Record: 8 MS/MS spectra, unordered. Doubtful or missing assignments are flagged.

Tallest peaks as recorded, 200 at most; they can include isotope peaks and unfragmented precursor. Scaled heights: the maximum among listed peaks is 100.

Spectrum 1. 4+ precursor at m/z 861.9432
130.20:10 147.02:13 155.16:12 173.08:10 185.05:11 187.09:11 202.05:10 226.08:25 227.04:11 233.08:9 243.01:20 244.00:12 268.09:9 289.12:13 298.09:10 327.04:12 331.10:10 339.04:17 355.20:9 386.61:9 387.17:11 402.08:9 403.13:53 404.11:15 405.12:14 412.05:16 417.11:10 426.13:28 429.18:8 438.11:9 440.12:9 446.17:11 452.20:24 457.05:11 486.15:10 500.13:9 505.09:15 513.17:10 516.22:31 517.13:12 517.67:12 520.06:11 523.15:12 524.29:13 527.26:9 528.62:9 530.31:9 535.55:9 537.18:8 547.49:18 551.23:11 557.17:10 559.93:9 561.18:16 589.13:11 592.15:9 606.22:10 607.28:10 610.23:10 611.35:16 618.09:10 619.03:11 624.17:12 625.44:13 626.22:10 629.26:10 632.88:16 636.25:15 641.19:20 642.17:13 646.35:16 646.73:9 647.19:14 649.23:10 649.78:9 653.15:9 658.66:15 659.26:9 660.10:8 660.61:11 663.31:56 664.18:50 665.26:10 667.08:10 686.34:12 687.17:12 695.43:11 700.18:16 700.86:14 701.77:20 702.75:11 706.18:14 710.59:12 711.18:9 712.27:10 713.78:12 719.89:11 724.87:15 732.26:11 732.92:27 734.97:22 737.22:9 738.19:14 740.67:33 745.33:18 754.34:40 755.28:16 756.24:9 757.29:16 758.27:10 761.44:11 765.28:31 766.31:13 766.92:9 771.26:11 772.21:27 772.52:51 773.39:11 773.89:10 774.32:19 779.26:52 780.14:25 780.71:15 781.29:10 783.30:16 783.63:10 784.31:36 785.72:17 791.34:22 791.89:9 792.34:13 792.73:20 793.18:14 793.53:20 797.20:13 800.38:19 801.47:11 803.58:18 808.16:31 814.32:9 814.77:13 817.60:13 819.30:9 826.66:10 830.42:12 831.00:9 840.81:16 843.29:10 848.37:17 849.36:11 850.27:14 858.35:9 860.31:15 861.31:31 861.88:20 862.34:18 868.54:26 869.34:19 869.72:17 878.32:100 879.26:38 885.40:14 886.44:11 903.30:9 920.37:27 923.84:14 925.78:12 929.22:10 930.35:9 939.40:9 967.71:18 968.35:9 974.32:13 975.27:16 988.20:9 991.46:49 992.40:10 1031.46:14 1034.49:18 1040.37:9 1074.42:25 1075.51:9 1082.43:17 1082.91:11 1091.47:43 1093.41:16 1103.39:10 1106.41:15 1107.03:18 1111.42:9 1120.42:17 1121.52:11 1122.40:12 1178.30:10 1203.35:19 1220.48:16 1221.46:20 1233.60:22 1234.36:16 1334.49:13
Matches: unassigned

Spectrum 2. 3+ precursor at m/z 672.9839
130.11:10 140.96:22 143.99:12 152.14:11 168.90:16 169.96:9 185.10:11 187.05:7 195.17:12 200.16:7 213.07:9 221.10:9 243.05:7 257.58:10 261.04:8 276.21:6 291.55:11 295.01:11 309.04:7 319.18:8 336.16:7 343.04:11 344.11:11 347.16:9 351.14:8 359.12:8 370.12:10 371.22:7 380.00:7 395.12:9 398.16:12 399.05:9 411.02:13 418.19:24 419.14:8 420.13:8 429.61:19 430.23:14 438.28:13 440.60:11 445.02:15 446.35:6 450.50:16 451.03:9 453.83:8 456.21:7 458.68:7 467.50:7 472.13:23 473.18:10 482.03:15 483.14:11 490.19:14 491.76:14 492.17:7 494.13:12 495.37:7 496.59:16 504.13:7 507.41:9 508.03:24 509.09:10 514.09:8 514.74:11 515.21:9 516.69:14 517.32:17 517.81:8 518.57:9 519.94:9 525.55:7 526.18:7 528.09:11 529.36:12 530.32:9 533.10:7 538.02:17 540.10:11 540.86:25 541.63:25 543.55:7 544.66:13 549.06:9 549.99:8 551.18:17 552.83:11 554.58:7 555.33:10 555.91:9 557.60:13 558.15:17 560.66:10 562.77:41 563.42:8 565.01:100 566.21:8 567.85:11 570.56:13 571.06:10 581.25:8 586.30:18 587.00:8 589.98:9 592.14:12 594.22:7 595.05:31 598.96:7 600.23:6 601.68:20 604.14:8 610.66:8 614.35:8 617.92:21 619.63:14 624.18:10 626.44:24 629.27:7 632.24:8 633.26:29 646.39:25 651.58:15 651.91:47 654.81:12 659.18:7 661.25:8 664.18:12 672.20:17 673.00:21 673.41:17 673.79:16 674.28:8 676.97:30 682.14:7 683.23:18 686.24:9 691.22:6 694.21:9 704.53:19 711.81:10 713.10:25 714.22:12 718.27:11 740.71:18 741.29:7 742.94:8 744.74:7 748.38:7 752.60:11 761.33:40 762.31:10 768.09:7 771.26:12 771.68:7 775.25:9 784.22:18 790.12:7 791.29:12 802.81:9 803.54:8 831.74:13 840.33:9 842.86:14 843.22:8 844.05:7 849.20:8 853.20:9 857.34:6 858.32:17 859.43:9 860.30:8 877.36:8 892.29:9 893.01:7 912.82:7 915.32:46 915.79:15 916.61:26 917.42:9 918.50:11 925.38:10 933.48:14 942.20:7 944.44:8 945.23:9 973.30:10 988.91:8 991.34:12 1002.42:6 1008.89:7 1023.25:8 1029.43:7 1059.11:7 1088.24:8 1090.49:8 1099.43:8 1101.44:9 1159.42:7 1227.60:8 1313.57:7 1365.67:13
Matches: no confident match

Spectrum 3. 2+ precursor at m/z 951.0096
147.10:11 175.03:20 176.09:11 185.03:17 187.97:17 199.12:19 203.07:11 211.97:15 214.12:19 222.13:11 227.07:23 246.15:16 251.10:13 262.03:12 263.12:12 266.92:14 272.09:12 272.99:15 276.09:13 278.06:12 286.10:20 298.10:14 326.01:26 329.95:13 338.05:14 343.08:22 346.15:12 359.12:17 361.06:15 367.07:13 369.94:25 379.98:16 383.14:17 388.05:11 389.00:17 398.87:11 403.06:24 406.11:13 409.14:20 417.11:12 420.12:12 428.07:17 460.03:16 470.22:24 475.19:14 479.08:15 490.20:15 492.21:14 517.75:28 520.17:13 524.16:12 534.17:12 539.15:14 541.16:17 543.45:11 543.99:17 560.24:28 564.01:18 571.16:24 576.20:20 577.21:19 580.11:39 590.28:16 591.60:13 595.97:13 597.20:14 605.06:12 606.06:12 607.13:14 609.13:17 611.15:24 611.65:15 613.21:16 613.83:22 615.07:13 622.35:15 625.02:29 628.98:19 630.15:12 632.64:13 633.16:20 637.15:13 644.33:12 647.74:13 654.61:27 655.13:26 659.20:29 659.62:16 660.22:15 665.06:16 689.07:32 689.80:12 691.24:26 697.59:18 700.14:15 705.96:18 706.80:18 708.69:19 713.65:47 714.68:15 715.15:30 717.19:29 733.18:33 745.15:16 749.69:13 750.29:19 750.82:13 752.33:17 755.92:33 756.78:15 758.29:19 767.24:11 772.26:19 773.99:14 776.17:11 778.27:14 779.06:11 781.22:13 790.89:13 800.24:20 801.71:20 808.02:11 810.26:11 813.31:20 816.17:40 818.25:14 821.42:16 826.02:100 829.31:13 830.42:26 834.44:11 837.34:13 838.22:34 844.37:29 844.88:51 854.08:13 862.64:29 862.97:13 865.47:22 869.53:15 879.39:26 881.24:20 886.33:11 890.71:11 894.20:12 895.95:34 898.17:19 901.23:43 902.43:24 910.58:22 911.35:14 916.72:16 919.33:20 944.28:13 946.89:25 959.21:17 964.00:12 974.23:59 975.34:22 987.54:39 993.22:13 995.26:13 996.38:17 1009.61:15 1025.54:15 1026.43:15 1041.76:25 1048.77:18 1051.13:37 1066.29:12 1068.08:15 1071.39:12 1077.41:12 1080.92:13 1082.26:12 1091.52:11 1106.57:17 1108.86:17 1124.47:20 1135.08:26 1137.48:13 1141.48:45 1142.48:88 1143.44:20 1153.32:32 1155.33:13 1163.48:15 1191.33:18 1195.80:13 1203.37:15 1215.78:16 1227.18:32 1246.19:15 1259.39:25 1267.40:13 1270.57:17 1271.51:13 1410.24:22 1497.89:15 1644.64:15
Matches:
1. IIAGFEEPQSGIVTINGR - 0.50
2. another sequence or form - 0.50
Ion assignments: {"175.03": "y1", "346.15": "y3", "560.24": "y5", "659.20": "y6", "772.26": "y7", "1141.48": "y11", "1270.57": "y12", "838.22": "y16^2", "227.07": "b2", "298.10": "b3", "613.21": "b6-H2O", "199.12": "a2", "829.31": "y8 or a8", "1271.51": "y12 13C"}

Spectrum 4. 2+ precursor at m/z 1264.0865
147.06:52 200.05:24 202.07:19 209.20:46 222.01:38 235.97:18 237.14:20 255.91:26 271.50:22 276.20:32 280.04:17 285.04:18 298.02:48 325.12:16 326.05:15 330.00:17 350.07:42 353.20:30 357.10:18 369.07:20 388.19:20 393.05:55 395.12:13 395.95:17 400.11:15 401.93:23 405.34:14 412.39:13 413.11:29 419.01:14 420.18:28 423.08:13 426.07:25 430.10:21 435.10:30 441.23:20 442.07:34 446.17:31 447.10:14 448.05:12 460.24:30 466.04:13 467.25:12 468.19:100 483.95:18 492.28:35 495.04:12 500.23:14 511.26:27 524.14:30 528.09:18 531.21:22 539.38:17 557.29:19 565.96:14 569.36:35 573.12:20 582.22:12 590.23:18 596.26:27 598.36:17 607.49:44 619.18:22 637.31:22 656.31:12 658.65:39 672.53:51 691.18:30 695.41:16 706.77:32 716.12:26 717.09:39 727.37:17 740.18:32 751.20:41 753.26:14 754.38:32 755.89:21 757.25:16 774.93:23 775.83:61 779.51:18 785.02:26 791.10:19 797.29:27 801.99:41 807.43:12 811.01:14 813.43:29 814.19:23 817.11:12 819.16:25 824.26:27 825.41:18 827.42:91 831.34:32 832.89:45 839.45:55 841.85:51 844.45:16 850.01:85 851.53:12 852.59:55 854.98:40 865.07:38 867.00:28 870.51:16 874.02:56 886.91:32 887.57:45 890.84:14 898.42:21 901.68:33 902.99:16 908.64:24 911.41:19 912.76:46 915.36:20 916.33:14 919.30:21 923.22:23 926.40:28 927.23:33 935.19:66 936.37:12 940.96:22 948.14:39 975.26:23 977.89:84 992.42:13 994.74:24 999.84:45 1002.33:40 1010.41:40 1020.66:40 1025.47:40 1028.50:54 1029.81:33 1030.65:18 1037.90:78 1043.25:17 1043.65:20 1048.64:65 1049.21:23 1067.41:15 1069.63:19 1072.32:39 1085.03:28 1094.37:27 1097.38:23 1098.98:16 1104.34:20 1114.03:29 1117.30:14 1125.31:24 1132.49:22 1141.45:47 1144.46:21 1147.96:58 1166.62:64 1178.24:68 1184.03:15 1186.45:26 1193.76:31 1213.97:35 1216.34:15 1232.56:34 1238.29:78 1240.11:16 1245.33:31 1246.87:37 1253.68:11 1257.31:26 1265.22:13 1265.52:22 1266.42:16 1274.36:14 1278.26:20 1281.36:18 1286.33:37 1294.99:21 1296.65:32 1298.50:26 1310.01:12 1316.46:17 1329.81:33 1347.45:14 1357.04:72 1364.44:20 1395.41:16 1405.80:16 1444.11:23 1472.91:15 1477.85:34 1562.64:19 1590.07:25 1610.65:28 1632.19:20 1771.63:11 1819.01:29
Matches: unidentified

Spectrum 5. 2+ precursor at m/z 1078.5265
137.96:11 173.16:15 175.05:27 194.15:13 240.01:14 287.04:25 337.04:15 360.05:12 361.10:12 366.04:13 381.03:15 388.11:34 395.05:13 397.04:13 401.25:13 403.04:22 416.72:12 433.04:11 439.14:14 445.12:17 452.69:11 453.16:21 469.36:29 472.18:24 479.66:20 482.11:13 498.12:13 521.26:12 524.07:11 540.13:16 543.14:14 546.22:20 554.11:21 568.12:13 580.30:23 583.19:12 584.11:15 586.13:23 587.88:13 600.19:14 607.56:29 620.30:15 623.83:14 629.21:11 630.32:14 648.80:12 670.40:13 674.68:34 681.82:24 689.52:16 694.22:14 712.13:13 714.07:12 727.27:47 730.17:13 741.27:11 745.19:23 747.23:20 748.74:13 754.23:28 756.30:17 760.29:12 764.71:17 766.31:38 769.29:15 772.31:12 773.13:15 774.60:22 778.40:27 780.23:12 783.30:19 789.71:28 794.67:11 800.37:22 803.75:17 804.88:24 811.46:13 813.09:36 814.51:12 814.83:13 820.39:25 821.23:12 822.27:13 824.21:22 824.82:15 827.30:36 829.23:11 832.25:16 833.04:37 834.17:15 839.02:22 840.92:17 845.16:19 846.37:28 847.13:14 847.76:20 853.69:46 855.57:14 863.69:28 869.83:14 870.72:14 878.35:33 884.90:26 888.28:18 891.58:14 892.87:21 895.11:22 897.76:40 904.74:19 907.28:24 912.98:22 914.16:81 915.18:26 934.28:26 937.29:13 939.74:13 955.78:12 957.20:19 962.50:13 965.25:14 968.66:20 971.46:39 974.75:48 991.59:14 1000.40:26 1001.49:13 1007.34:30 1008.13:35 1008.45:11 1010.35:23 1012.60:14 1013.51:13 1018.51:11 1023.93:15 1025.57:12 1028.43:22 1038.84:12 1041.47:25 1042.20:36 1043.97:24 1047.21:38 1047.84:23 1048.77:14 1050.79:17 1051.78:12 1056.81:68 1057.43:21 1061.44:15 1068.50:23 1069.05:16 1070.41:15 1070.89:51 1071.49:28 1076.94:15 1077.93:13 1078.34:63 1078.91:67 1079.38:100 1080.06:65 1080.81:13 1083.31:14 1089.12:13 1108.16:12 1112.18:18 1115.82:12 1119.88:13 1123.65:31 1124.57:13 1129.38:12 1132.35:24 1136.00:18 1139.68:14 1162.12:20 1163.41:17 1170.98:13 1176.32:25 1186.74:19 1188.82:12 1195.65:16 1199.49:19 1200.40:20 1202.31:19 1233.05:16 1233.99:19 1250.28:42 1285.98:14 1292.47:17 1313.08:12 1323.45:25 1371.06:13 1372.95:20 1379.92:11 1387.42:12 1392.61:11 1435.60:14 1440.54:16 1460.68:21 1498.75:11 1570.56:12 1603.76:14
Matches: no reliable match

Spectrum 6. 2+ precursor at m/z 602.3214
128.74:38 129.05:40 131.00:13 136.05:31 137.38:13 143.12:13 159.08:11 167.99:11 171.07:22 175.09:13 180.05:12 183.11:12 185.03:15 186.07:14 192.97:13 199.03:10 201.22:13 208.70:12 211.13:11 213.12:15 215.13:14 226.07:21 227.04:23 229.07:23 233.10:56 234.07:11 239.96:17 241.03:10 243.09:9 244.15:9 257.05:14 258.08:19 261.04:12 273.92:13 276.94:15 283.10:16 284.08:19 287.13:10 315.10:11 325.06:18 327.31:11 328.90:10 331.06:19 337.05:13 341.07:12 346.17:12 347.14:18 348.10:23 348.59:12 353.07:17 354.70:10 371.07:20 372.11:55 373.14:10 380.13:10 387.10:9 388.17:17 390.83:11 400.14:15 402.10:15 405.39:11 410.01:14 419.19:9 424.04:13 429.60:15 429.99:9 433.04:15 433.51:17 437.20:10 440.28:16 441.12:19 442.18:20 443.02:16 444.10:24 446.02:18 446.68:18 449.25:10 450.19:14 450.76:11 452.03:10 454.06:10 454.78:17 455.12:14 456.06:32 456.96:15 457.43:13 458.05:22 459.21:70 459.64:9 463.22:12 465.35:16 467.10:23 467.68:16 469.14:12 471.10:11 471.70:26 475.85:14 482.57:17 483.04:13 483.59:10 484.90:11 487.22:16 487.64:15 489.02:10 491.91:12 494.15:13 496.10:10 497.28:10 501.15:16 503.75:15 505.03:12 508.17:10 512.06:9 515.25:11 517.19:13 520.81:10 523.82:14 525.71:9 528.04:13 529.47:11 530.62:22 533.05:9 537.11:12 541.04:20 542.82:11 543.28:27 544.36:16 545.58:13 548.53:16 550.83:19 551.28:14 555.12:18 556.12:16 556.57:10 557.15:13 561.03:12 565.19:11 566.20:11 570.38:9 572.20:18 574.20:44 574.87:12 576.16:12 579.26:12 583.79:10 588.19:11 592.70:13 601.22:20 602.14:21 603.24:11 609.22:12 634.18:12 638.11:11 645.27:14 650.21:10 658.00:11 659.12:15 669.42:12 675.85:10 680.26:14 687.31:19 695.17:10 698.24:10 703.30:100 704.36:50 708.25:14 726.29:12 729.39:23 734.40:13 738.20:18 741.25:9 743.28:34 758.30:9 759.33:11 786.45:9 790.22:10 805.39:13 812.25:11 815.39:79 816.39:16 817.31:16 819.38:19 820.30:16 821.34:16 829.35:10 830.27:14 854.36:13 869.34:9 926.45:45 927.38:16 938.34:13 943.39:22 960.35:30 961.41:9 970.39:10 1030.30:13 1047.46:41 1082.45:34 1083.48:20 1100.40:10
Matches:
1. FLQGAIDSPQK - 0.90
Modifications: none | Calculated monoisotopic mass: 1202.6295 Da | Precursor error: -1.1 ppm | Backbone bonds with an ion: 7 of 10
Ion assignments: {"372.11": "y3", "459.21": "y4", "574.20": "y5", "687.31": "y6", "758.30": "y7", "815.39": "y8", "943.39": "y9", "261.04": "b2", "517.19": "b5", "129.05": "y1-H2O", "243.09": "b2-H2O", "233.10": "a2", "373.14": "y3 13C", "816.39": "y8 13C"}

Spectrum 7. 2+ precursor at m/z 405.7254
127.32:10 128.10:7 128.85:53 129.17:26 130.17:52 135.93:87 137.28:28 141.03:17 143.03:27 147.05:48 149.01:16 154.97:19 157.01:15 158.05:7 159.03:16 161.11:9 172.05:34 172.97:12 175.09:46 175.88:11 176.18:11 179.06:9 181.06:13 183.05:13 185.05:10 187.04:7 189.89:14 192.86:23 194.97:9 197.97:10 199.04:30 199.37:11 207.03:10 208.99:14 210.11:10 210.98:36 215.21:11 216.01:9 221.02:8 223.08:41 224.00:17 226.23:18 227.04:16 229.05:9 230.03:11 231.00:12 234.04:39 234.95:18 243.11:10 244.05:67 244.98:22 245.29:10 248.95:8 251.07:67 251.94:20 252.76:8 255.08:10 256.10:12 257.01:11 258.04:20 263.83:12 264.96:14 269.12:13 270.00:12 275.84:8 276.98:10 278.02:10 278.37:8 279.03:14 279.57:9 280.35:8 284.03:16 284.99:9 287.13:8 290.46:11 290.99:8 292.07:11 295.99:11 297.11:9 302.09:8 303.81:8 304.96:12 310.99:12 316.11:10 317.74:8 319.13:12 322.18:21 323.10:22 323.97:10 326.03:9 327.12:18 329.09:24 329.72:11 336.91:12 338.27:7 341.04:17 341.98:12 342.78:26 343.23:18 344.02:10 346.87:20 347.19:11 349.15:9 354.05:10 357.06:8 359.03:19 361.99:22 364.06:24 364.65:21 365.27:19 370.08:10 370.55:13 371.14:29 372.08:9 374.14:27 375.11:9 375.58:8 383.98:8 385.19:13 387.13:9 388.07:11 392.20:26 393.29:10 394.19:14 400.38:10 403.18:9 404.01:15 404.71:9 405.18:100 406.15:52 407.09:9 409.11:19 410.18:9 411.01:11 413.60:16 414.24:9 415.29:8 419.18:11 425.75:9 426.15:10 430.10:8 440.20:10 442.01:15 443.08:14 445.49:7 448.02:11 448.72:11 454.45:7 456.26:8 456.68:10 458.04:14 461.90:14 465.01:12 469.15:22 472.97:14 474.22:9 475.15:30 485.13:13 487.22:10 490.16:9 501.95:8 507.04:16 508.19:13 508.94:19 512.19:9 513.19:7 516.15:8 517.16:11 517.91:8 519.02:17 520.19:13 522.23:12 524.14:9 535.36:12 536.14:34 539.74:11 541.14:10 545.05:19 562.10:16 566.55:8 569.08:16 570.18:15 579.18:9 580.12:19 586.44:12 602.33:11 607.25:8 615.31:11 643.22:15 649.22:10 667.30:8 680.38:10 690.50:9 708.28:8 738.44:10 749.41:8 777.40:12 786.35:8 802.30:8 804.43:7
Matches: unassigned

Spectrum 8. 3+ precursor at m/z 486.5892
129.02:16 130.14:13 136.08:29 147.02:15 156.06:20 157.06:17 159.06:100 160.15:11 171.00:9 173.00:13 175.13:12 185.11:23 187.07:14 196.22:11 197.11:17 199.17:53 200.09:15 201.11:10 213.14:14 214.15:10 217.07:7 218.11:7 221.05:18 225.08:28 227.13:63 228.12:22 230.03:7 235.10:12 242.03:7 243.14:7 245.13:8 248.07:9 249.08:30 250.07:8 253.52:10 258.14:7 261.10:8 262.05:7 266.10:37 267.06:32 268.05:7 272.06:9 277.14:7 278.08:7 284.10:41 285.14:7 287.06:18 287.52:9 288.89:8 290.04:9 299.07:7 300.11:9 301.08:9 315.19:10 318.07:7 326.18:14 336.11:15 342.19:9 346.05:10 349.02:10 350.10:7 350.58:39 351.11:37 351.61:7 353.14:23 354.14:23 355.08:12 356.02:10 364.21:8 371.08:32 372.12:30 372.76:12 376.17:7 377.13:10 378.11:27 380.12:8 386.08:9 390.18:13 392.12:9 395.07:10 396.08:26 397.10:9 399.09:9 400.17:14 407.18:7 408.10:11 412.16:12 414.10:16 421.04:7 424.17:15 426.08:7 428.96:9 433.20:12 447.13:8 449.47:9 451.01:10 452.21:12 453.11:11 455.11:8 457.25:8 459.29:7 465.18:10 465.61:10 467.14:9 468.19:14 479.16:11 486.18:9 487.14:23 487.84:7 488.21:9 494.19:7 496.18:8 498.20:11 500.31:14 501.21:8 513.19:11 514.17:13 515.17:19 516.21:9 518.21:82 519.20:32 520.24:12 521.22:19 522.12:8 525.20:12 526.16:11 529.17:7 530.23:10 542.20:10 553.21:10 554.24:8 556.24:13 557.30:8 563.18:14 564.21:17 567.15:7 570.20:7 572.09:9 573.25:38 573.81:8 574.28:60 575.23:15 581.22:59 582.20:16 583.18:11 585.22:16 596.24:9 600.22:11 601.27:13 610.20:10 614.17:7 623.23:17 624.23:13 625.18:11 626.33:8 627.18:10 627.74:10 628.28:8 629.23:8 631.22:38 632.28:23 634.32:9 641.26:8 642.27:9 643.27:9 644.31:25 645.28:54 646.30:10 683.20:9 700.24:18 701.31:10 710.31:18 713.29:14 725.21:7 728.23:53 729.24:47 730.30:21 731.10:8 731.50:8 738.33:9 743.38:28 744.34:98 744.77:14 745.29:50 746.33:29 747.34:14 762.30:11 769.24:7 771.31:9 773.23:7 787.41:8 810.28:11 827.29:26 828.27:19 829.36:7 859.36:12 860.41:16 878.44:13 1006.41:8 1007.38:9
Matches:
1. SVQHEFVIFSHK - 0.99
Modifications: none | Calculated monoisotopic mass: 1456.7463 Da | Precursor error: -0.4 ppm | Backbone bonds with an ion: 9 of 11 | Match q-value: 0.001
Ion assignments: {"147.02": "y1", "284.10": "y2", "371.08": "y3", "518.21": "y4", "631.22": "y5", "1006.41": "y8", "187.07": "b2", "452.21": "b4", "581.22": "b5", "728.23": "b6", "827.29": "b7", "414.10": "b7^2", "266.10": "y2-H2O", "159.06": "a2", "287.06": "a3", "563.18": "b5-H2O or y9-H2O^2", "519.20": "y4 13C", "582.20": "b5 13C"}

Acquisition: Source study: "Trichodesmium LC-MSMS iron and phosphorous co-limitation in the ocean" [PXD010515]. The sample derives from Trichodesmium erythraeum IMS101. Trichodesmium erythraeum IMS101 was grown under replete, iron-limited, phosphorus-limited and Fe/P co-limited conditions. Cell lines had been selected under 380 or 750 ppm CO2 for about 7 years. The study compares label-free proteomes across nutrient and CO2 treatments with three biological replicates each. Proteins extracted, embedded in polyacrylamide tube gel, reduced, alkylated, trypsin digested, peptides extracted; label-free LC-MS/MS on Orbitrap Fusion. Experimental condition: strain: IMS101. The digesting enzyme was trypsin. MS/MS acquired on Orbitrap Fusion. The fragment scans are low resolution (about ±0.5 m/z).